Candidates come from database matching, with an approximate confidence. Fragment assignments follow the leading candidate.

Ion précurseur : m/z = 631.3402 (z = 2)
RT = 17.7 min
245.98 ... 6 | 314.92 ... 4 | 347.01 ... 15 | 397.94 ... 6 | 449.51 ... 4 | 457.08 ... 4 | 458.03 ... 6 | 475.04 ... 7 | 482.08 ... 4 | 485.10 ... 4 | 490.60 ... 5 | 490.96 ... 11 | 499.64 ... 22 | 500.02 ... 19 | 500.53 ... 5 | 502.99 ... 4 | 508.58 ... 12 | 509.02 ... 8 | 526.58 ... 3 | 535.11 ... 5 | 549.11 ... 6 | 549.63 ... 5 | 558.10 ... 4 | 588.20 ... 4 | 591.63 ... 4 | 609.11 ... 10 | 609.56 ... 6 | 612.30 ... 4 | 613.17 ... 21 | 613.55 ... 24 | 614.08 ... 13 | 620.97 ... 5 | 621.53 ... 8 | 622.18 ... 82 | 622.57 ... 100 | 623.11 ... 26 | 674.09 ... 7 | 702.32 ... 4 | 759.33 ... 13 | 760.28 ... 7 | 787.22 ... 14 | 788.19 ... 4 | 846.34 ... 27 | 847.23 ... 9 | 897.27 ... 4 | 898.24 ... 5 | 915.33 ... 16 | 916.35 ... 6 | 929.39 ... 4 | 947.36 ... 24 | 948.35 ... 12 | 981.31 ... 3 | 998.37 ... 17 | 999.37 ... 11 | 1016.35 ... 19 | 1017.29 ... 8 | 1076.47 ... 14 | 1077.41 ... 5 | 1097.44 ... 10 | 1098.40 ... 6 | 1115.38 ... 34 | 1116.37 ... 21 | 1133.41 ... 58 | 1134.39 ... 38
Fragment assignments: y2 +VK (245.98) | y3 +T (347.01) | y5 +LQ (588.20) | y6 +N (702.32) | y7 +G (759.33) | y8 +S (846.34) | y9 +T (947.36) | y10 +E (1076.47) | y11 +G (1133.41) | b3 +KGE (314.92) | b5 +TS (502.99) | b7 +GN (674.09) | b8 +L (787.22) | b9 +Q (915.33) | b10 +T (1016.35) | b10(2+) (508.58) | b11 +V (1115.38) | y4-H2O (457.08) | y9-H2O (929.39) | b5-H2O (485.10) | b9-H2O (897.27) | b9-NH3 (898.24) | b10-H2O (998.37) | b11-H2O (1097.44) | p-H2O(2+) (622.57) | y7 13C (760.28) | b8 13C (788.19) | y8 13C (847.23) | b9 13C (916.35) | y9 13C (948.35) | b10 13C (1017.29) | y10 13C (1077.41) | y11 13C (1134.39)
Matches:
- KGETSGNLQTVK (almost certain)
Mods: none
Chemical formula: C52H92N16O20
Monoisotopic mass: 1260.6674 Da
Error: -1.2 ppm
Intensity explained: 58%
Precursor neutral mass: 1260.666 Da
Residues the ladder does not order: none

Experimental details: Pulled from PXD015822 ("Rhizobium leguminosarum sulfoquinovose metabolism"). The sample originates from Rhizobium cf. leguminosarum. The digest was prepared with trypsin. Instrument and fragmentation method: LTQ Orbitrap Elite, CID. The fragment scans are low resolution (about ±0.5 m/z).